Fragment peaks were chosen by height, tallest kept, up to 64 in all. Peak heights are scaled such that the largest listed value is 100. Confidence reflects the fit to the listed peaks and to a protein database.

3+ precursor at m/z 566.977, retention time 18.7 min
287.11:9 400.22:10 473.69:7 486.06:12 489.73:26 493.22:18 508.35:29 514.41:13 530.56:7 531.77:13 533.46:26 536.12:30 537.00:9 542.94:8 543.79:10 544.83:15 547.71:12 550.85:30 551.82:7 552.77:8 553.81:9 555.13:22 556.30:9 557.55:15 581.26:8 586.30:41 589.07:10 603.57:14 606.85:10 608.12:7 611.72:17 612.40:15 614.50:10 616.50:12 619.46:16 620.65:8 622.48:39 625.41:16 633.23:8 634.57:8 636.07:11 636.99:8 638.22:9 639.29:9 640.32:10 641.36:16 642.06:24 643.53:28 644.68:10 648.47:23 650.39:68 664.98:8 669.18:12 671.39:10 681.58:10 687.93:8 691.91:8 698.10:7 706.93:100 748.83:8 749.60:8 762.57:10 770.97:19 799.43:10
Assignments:
530.56: y4
550.85: y10++
586.30: y11++ +A
650.39: y12++ +Q
770.97: y14++ +QI
799.43: y15++ +G
287.11: b3 +TGQ
400.22: b4 +I
581.26: b6-H2O
633.23: b13-H2O++
Leading candidate: TGQIQAGDVIDANKIR, 0.99
Modified residues: none | Elemental formula: C71H123N23O25 | Calculated monoisotopic mass: 1697.9060 Da | Explained intensity: 21% | Bonds covered: 7 of 15 | Protein match: Putative p76 membrane protein (MHJ_0494, Q4A9J1) | Species: Mesomycoplasma hyopneumoniae

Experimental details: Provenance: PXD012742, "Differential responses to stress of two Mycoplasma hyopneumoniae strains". Organisms in this study: Mesomycoplasma hyopneumoniae J and Mesomycoplasma hyopneumoniae 7448. Sample details: strain: 7448; treatment: control (no stress). enzyme=trypsin. Instrument used: LTQ Orbitrap Elite. Fragmentation used: CID. Low-resolution MS/MS; allow 0.5 m/z on fragment masses.